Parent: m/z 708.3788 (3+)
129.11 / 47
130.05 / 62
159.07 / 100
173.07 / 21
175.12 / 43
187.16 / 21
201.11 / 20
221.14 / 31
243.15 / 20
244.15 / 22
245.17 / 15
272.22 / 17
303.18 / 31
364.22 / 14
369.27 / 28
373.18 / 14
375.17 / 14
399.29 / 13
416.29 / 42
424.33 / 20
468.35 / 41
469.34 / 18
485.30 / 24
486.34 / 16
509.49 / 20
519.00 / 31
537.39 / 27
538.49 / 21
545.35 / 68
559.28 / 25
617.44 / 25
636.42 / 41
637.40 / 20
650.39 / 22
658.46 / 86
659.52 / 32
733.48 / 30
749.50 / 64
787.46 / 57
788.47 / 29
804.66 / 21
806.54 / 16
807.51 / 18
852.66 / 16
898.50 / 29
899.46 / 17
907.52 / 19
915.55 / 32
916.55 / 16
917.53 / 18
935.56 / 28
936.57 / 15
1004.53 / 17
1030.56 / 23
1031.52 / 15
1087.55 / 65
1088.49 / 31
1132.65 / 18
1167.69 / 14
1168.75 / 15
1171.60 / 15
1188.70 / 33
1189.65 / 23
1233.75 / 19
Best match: KGTHIVLWTGDQELELQR (99%)
PTMs: none; Calculated mass: 2122.1171 Da; Precursor mass error: -1.2 ppm; Matched intensity: 63%; Protein's organism: Homo sapiens; Measured neutral mass: 2122.115 Da
Marked peaks:
W immonium	159.07
y1	175.12
y2	303.18
y3-NH3	399.29
y3	416.29
b4	424.33
b8^2	468.35
b9^2	519.00
b5	537.39
y4	545.35
b6	636.42
b6+i	637.40
b17^3	650.39
y5	658.46
y5+i	659.52
b13^2	733.48
b7	749.50
y6	787.46
y6+i	788.47
y7-NH3	898.50
y7-NH3+i	899.46
y7	915.55
y7+i	916.55
b8-H2O	917.53
b8	935.56
b8+i	936.57
y8	1030.56
y8+i	1031.52
y9	1087.55
y9+i	1088.49
y10-NH3	1171.60
y10	1188.70
y10+i	1189.65

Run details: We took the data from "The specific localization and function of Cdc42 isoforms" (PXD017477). The origin of the sample is Homo sapiens. Experimental condition: strain: HEK; material: cell lysate; extract: GFP-Trap immunoprecipitation, on-bead trypsin/LysC digest; time: 2 days after transfection. The enzyme used for digestion was trypsin. Mass spectrometer Orbitrap Fusion, fragmentation HCD. MS2 resolution: low (0.5 m/z tolerance).